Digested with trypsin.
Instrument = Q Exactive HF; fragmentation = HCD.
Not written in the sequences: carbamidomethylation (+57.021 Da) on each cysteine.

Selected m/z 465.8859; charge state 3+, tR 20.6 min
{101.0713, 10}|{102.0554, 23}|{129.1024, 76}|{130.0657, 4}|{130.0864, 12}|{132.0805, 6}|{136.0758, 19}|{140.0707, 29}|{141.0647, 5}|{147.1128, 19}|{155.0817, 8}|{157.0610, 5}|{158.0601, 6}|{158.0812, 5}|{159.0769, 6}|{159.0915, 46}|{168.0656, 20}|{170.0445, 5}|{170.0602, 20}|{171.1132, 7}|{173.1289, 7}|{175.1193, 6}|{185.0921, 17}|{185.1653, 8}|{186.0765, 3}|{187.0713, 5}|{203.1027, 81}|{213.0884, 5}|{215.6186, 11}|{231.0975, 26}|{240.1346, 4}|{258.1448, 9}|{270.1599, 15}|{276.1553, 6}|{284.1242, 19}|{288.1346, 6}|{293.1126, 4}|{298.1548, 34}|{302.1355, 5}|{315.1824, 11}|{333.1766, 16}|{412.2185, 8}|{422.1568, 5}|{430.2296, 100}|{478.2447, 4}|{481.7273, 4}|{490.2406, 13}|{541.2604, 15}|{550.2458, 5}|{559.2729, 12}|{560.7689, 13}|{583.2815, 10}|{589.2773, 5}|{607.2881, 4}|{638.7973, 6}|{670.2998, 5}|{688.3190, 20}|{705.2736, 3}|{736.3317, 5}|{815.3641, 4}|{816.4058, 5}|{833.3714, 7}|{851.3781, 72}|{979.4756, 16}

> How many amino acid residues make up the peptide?
It contains 11 residues.

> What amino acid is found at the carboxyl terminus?
Lysine [K].

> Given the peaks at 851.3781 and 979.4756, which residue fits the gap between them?
Peak-to-peak difference 128.0975; matches lysine (K), residue mass 128.0950.

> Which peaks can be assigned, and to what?
102.0554 → immonium E
129.1024 → y(1)-H2O
130.0657 → y(2)-NH3(2+)
130.0864 → y(1)-NH3
136.0758 → immonium Y
147.1128 → y(1)
155.0817 → int PG
159.0769 → int GE-CO
159.0915 → immonium W
187.0713 → int GE
203.1027 → a(2)
213.0884 → b(2)-H2O
215.6186 → y(4)(2+)
231.0975 → b(2)
258.1448 → y(2)-H2O
276.1553 → y(2)
284.1242 → int EPG
293.1126 → int YE
315.1824 → int WK
333.1766 → y(3)
412.2185 → y(4)-H2O
422.1568 → int YEE
430.2296 → y(4)
478.2447 → int WKY
481.7273 → y(8)-NH3(2+)
490.2406 → y(8)(2+)
541.2604 → y(5)-H2O
559.2729 → y(5)
583.2815 → y(9)(2+)
607.2881 → int EWKY
638.7973 → y(10)-H2O(2+)
670.2998 → y(6)-H2O
688.3190 → y(6)
833.3714 → y(7)-H2O
851.3781 → y(7)
979.4756 → y(8)

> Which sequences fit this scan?
TEWKYEEPGEK
Posterior probability: 0.99
Other possibilities: n/a

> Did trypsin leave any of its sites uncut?
Number missed: 1, directly after K4.

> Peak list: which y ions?
y1, y2, y3, y4, y5, y6, y7, y8 and y9.